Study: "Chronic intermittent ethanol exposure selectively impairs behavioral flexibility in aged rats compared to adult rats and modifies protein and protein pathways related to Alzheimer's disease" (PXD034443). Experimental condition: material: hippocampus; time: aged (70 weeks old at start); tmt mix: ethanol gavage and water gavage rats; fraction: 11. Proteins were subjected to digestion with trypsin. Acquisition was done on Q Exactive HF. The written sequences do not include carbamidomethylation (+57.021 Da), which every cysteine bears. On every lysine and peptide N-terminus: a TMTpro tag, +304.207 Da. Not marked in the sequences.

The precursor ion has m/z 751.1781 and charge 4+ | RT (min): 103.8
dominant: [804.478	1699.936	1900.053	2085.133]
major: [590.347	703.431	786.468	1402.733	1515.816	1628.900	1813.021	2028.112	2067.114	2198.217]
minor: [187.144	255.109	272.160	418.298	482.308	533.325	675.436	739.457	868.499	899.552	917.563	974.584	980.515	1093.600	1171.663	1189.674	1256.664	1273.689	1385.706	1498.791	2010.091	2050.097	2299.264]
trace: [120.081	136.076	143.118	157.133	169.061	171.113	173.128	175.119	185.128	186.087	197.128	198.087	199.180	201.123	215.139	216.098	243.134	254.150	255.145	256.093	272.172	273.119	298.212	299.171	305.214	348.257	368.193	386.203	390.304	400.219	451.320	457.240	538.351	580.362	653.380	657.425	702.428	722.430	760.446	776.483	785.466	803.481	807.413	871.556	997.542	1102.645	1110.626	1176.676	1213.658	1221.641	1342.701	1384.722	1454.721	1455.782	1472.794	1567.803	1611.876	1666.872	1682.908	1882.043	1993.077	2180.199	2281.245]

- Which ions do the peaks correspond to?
  175.12: y1 | 272.17: y2 | 482.31: y4 | 739.46: y6 | 868.50: y7 | 997.54: y8 | 1110.63: y9 | 1273.69: y10 | 1402.73: y11 | 1515.82: y12 | 1628.90: y13 | 1699.94: y14 | 1813.02: y15 | 1900.05: y16 | 2028.11: y17 | 2085.13: y18 | 2198.22: y19 | 2299.26: y20 | 418.30: b1 | 533.33: b2 | 590.35: b3 | 703.43: b4 | 804.48: b5 | 917.56: b6 | 974.58: b7 | 1102.65: b8 | 1189.67: b9 | 255.15: y2-NH3 | 722.43: y6-NH3 | 980.52: y8-NH3 | 1093.60: y9-NH3 | 1256.66: y10-NH3 | 1384.72: y11-H2O | 1385.71: y11-NH3 | 1498.79: y12-NH3 | 1611.88: y13-NH3 | 1682.91: y14-NH3 | 1882.04: y16-H2O | 2010.09: y17-H2O | 2067.11: y18-H2O | 2180.20: y19-H2O | 2281.25: y20-H2O | 786.47: b5-H2O | 899.55: b6-H2O | 1171.66: b9-H2O | 390.30: a1 | 675.44: a4 | 776.48: a5 | 143.12: int(GI-CO) | 157.13: int(LA-CO) | 171.11: int(GI) | 173.13: int(SL-CO) | 185.13: int(LA) | 186.09: int(GQ) | 187.14: int(IT-CO) | 197.13: int(IT-H2O) | 198.09: int(QS-H2O) | 201.12: int(SL) | 215.14: int(IT) | 216.10: int(QS) | 243.13: int(LE) | 254.15: int(GIT-H2O) | 255.11: int(GQS-H2O) | 272.16: int(GIT) | 273.12: int(GQS) | 298.21: int(LAI) | 299.17: int(IGQ) | 386.20: int(IGQS) | 400.22: int(TIGQ) | 136.08: immonium Y | 305.21: cleaved tag

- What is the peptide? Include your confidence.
  IDGITIGQSLAILEYLEETRPIPR
Posterior probability: 0.99

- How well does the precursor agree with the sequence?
  By calculation the m/z is 751.1778, which means an error of +0.4 ppm.